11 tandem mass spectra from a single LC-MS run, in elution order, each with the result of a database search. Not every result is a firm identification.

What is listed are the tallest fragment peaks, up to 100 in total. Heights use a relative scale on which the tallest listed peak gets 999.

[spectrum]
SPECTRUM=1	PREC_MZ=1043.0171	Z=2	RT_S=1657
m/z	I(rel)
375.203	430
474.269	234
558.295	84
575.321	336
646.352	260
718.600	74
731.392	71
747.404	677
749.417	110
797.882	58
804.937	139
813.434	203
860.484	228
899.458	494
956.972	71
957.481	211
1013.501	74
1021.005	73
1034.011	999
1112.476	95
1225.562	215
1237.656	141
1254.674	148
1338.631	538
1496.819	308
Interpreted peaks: 1034.01 (precursor-18(2+)), 747.40 (y8), 1338.63 (b13), 899.46 (y18(2+)), 375.20 (y4), 575.32 (y6), 1496.82 (y15), 646.35 (y7), 474.27 (y5), 860.48 (y9), 1225.56 (b12), 813.43 (y16(2+)), 1254.67 (y12), 1237.66 (y12-17), 1112.48 (b11), 558.30 (y6-17), 956.97 (y19(2+)), 797.88 (b16-17(2+))
Peptide: TADGDEGGKH(+15.99)QLITATVNGGK, 75%

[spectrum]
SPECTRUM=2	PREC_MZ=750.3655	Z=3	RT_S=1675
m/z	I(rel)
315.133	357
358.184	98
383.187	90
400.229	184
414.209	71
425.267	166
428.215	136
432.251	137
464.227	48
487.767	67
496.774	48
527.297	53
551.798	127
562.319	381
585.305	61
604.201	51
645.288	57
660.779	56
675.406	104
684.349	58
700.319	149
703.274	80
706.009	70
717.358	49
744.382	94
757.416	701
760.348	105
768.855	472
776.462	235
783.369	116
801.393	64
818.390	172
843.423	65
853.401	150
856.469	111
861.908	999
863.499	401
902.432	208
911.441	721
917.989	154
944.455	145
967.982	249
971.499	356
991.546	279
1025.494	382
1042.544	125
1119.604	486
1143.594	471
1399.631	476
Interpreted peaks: 861.91 (y14(2+)), 911.44 (y15(2+)), 1119.60 (y9), 1399.63 (y11), 768.86 (y12(2+)), 863.50 (y7), 1025.49 (y17(2+)), 562.32 (y4), 315.13 (b4), 991.55 (y8), 967.98 (y16(2+)), 776.46 (y6), 902.43 (y15-18(2+)), 818.39 (y13(2+)), 425.27 (y3), 853.40 (y14-17(2+)), 700.32 (y11(2+)), 432.25 (y7(2+)), 428.22 (b5), 551.80 (y9-17(2+)), 760.35 (y12-17(2+)), 675.41 (y5), 487.77 (y8-17(2+))
Peptide: AGADIVSVHC(+47.98)EQQSTIHLHR, 85%
Theoretical neutral mass: 2248.0655 Da
Matched intensity: 67%

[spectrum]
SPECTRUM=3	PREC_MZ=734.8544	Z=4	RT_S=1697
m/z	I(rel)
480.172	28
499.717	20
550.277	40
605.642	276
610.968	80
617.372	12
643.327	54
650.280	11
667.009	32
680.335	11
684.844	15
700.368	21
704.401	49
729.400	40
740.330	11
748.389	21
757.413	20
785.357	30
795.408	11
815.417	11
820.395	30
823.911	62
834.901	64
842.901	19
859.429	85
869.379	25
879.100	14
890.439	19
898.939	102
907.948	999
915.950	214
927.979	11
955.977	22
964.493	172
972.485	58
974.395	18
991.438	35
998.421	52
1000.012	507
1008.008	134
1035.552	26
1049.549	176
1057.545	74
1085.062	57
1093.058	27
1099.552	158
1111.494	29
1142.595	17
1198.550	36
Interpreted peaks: no assignments
Peptide: not identified

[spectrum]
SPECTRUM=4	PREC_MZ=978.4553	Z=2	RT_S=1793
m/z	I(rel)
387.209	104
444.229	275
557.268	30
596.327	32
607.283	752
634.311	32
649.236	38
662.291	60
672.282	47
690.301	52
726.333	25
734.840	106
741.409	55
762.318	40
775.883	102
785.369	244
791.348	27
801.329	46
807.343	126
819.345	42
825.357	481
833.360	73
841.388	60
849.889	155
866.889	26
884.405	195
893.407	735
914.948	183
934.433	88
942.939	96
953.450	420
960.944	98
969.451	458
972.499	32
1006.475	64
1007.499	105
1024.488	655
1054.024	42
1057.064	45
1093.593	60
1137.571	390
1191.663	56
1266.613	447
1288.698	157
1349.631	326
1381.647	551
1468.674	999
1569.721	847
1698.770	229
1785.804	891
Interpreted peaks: 1468.67 (y12), 1785.80 (y15), 1569.72 (b14), 607.28 (y5), 893.41 (y15(2+)), 1024.49 (y8), 1381.65 (y11), 825.36 (y6), 969.45 (precursor-18(2+)), 1266.61 (y10), 953.45 (y7), 1137.57 (y9), 1349.63 (b12), 444.23 (y4), 785.37 (b14(2+)), 1698.77 (y14), 884.41 (y15-18(2+)), 849.89 (y14(2+)), 807.34 (y6-18), 734.84 (y12(2+)), 387.21 (y3), 942.94 (y16(2+)), 934.43 (y16-17(2+)), 1006.48 (y8-18), 841.39 (y14-17(2+)), 690.30 (b7), 672.28 (b7-18), 801.33 (b8-18), 819.35 (b8), 557.27 (b11-18(2+)), 791.35 (a8), 726.33 (y12-17(2+))
Peptide: AVSETSDELAKW(+31.99)YGPDR, 90%
Theoretical neutral mass: 1954.8908 Da
Matched intensity: 89%

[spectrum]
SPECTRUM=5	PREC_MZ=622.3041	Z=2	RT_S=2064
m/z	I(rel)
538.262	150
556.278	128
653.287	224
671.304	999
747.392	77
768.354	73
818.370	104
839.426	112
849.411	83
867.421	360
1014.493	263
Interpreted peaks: 671.30 (b7), 867.42 (b9), 1014.49 (b10), 653.29 (b7-18), 538.26 (b6-18), 556.28 (b6), 839.43 (a9), 849.41 (b9-18), 768.35 (b8)
Peptide: PGSVNTDPVFPN, 90%
Theoretical neutral mass: 1242.5881 Da
Matched intensity: 93%

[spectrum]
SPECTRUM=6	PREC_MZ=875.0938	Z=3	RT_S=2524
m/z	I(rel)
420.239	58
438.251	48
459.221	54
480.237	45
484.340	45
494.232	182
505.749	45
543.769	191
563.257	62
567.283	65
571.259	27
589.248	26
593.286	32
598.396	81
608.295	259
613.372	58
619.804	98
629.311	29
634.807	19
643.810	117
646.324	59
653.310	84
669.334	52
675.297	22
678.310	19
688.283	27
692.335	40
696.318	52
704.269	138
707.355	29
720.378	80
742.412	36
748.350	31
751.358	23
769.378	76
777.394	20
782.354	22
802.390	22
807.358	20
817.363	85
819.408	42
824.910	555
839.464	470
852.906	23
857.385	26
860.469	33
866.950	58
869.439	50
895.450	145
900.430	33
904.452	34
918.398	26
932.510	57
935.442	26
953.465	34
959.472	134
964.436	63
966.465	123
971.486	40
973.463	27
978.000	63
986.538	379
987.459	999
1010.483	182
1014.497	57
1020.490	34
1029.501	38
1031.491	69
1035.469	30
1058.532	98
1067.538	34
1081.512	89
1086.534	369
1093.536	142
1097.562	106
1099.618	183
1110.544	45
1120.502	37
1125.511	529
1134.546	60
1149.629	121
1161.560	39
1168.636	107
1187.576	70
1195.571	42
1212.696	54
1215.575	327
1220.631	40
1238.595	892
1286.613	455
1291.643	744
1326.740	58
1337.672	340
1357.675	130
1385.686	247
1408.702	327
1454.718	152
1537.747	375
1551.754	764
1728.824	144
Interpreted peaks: 987.46 (b8), 1238.60 (y11), 1125.51 (y10), 1286.61 (b11), 1537.75 (y14), 1086.53 (b9), 1337.67 (y12), 1215.58 (b10), 1408.70 (y13), 608.30 (b10(2+)), 1385.69 (b12), 543.77 (b9(2+)), 1010.48 (y9), 494.23 (b8(2+)), 895.45 (y8), 1728.82 (b15), 1093.54 (b19(2+)), 704.27 (b5), 959.47 (a8), 643.81 (b11(2+)), 619.80 (y11(2+)), 1058.53 (a9), 817.36 (b6), 769.38 (y14(2+)), 1187.58 (a10), 567.28 (y5), 563.26 (y10(2+)), 866.95 (y16-17(2+)), 669.33 (y12(2+)), 696.32 (y6), 505.75 (y9(2+)), 1020.49 (b18-17(2+)), 900.43 (b16(2+)), 589.25 (b4), 678.31 (y6-18), 634.81 (b11-18(2+))
Peptide: C(+57.02)R(+14.02)EEDLGLVEAVLDDAKEEYAGK, 35%; alternatively C(+57.02)RE(+14.02)EDLGLVEAVLDDAKEEYAGK, 25%; alternatively C(+57.02)REE(+14.02)DLGLVEAVLDDAKEEYAGK, 25%

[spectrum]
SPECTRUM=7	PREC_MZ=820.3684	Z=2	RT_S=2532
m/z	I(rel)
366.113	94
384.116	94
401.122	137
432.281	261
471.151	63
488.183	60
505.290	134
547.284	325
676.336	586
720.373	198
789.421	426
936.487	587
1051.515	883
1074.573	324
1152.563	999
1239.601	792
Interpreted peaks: 1152.56 (y9), 1051.52 (y8), 1239.60 (y10), 936.49 (y7), 676.34 (y5), 789.42 (y6), 547.28 (y4), 384.12 (b4-17), 471.15 (b5-17), 488.18 (b5)
Peptide: DGNNSTDFIEDWVK, 99%
Theoretical neutral mass: 1638.7162 Da
Matched intensity: 81%

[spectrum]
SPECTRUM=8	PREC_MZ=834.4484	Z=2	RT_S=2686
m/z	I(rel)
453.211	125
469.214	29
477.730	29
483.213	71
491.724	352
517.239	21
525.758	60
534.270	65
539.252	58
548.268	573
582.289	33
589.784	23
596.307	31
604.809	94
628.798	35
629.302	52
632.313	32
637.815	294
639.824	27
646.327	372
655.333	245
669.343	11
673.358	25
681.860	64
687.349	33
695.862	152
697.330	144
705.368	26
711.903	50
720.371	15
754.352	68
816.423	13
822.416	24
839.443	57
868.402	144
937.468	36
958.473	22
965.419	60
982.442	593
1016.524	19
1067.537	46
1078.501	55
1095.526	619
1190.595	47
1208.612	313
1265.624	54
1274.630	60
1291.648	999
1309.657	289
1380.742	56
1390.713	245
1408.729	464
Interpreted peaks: 1291.65 (b12-18), 1095.53 (b10), 982.44 (b9), 548.27 (b10(2+)), 1408.73 (b13), 646.33 (b12-18(2+)), 491.72 (b9(2+)), 1208.61 (b11), 1309.66 (b12), 1390.71 (b13-18), 655.33 (b12(2+)), 695.86 (b13-18(2+)), 697.33 (b6), 868.40 (b8), 453.21 (b4), 604.81 (b11(2+)), 483.21 (b9-17(2+)), 754.35 (b7), 965.42 (b9-17), 1380.74 (a13), 1078.50 (b10-17), 1190.60 (b11-18), 1067.54 (a10), 669.34 (a6)
Peptide: HLSDPFGNNLLTVIAG, 99%
Theoretical neutral mass: 1666.8679 Da
Matched intensity: 83%

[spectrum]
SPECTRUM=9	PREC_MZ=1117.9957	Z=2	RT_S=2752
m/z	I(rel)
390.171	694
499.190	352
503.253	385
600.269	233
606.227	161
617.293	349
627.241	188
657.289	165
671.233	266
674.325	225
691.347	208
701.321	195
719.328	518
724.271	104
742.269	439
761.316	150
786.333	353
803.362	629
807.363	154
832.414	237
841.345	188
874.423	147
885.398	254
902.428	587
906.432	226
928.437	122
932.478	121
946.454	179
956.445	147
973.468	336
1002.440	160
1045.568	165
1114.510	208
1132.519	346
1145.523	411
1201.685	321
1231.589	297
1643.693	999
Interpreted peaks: 719.33 (b6), 503.25 (internal IPEY), 617.29 (internal PEYLN), 1132.52 (b10), 1231.59 (b11), 832.41 (b7), 1114.51 (b10-18), 701.32 (b6-18), 946.45 (b8), 761.32 (y6), 928.44 (b8-18)
Peptide: SEIPEYLNGEVAGDYGYDPF, 90%
Theoretical neutral mass: 2233.9692 Da
Matched intensity: 27%

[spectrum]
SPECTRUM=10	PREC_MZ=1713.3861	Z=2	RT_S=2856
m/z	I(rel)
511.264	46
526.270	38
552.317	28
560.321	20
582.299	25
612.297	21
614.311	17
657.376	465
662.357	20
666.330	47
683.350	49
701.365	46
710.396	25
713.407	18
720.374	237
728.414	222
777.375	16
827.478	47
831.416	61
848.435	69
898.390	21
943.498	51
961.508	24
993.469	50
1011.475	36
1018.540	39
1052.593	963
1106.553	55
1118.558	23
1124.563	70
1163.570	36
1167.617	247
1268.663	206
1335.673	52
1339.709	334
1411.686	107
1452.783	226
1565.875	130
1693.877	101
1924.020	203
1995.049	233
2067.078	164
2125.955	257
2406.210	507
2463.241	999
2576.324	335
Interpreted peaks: 2463.24 (y23), 1052.59 (y9), 2406.21 (y22), 657.38 (y5), 2576.32 (y24), 1339.71 (y12), 1167.62 (y10), 1995.05 (y18), 1452.78 (y13), 728.41 (y6), 1268.66 (y11), 1924.02 (y17), 2067.08 (b20-18), 1565.88 (y14), 1411.69 (b14-18), 848.44 (b8), 831.42 (b8-17), 943.50 (b9-18), 683.35 (b7-18), 827.48 (y7), 701.37 (b7), 511.26 (internal PWVQ), 1018.54 (b10), 526.27 (b5-17), 961.51 (b9), 560.32 (y4)
Peptide: QLAVMSAFLGPDQAATEQLLATDPQVAPWVQK picked at isotope +2, 90%
Theoretical neutral mass: 3422.7544 Da
Matched intensity: 83%

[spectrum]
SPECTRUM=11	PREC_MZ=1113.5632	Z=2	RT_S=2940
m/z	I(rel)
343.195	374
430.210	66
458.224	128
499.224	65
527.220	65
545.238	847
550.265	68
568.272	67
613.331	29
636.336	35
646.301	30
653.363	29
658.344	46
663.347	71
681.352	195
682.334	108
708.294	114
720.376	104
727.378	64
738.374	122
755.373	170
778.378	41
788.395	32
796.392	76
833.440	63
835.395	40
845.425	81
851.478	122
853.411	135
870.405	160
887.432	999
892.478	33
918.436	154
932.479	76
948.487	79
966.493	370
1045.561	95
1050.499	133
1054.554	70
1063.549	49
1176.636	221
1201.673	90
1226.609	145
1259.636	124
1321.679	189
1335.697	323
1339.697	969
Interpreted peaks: 887.43 (y9), 1339.70 (b14), 545.24 (internal PGGAFD), 343.20 (y3), 966.49 (b11), 1176.64 (b13), 681.35 (b8), 1321.68 (b14-18), 870.41 (y9-17), 1050.50 (y10), 458.22 (y4), 738.37 (b9), 851.48 (b10), 720.38 (b9-18), 948.49 (b11-18), 663.35 (b8-18), 430.21 (internal PGGAF), 833.44 (b10-18), 1063.55 (b12), 653.36 (a8)
Peptide: IGGGPLGEGLDPLYPGGAFDPLN, 90%
Theoretical neutral mass: 2225.1004 Da
Matched intensity: 69%

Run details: This sample is of Arabidopsis thaliana origin. The study asks how loss of ABC1 atypical kinases changes the protein composition of chloroplast plastoglobules and thylakoids in Arabidopsis. Wild type and null mutants abc1k1, abc1k3 and abc1k6 were grown on soil, and plastoglobule and thylakoid proteins were separated on two gels (biological replicates). Each lane was cut into gel slices and analysed by label-free LC-MS/MS. Sample details: strain: Col-0; time: 2.5 weeks growth; medium: soil, 16 hour photoperiod. Peptides were generated by digestion with trypsin. MS used: Q Exactive.